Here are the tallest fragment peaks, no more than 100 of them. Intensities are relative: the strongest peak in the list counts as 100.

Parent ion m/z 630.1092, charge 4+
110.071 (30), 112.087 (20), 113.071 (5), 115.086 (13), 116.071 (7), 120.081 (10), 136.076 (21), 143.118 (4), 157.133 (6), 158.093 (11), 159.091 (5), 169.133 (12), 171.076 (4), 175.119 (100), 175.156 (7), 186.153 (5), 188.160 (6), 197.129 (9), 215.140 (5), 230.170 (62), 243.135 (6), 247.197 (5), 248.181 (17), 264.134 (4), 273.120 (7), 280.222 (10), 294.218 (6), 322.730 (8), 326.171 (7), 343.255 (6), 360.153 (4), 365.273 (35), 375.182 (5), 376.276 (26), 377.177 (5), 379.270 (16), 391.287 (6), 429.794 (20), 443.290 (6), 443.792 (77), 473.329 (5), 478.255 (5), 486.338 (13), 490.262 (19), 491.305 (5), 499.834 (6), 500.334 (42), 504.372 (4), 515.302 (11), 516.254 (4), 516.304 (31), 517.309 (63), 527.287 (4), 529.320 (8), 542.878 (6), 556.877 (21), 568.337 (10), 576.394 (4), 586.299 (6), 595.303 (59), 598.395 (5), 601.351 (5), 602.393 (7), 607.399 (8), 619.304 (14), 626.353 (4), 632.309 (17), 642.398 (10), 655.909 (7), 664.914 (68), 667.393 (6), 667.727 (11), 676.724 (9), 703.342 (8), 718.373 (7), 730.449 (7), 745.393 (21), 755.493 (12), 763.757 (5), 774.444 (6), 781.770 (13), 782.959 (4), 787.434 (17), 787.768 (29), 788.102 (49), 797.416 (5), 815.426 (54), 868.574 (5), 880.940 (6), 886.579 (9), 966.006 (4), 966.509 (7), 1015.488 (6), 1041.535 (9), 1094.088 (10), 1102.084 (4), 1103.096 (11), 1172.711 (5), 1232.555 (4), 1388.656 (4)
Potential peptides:
1. [TMT6plex]-K[TMT6plex]GIEILTDMSRPVELSDR	99%
Chemical formula: C103[13C]8H191N27[15N]2O34S
Calculated monoisotopic mass: 2516.4038 Da
Precursor mass error: +1.5 ppm
Intensity explained: 53%
Cleavages seen: 14 of 17
Protein match: T-complex protein 1 subunit delta (CCT4, P50991)
Position in protein: 143-160
Species: Homo sapiens
Specificity: one end was not made by the enzyme
Order not shown by the fragments: M9-R11, S16-D17
Fragment annotation: 112.087 imm(R-NH3), 158.093 y1-NH3, 169.133 int(PV-CO), 175.119 y1, 197.129 int(PV), 215.140 int(LT), 230.170 cleaved tag, 243.135 int(IE), 273.120 y2-NH3, 294.218 b1++, 322.730 b2++, 326.171 int(PVE), 360.153 y3-NH3, 375.182 int(MSR), 377.177 y3, 379.270 b3++, 443.792 b4++, 490.262 y4, 500.334 b5++, 556.877 b6++, 568.337 b11+++, 586.299 y10-H2O++, 595.303 y10++, 598.395 b7-H2O++, 607.399 b7++, 619.304 y5, 655.909 b8-H2O++, 664.914 b8++, 676.724 b14+++, 703.342 y12++, 718.373 y6, 781.770 b17+++, 797.416 y7-H2O, 815.426 y7, 868.574 b4-H2O, 880.940 y15++, 886.579 b4, 966.006 y17++, 966.509 y17++ 13C, 1041.535 y9-NH3, 1388.656 y12-NH3

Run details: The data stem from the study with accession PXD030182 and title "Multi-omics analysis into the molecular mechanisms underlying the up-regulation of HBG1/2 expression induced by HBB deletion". The sample is from Homo sapiens. The sample: strain: HUDEP2; material: cells; mixed conditions: wild type and HBB knockout. Protease for the digest: trypsin. Instrument: LTQ Orbitrap (fragmentation by HCD).